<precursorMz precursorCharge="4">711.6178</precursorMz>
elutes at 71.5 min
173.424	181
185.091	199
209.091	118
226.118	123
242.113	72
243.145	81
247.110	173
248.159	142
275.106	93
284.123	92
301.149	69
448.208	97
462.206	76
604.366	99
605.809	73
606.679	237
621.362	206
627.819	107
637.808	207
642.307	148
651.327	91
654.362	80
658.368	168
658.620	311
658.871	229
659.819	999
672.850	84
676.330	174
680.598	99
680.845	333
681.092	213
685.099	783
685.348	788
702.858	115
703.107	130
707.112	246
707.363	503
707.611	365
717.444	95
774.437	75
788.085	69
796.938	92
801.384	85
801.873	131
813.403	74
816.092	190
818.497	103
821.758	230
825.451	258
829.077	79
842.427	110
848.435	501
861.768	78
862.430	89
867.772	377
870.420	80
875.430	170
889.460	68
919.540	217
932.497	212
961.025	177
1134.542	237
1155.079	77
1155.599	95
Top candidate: NK[+58.0055]PHC[+58.0055]NIGTIGHVDHGKTTLTAAITK
Conf.: 0.35
Precursor neutral mass: 2842.442 Da
Assigned peaks: y2 +TK (248.159), y6 (604.366), y7 +L (717.444), y8 +T (818.497), y9 +T (919.540), y12++ +HGK (621.362), y15++ +HVD (796.938), y16++ +G (825.451), y19++ +GTI (961.025), y23+++ (816.092), y24+++ +P (848.435), b2 +NK[+58.0055] (301.149), b7++ (462.206), b14++ (801.873), b17+++ +HGK (642.307), b2-NH3 (284.123), p-H2O++++ (707.112), p-NH3++++ (707.363), p-NH3++++ M+1 (707.611)

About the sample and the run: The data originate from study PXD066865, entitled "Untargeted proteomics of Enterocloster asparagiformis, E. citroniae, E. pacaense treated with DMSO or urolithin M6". Anaerobic cultures treated 4 h with 50 µM urolithin M6 or DMSO; cells pelleted, PBS-washed, sonicated in Tris/NaCl lysis buffer with protease inhibitors; soluble proteins analysed by untargeted LC-MS/MS on an Orbitrap Fusion. Protein cleavage by trypsin. Acquired on Orbitrap Fusion.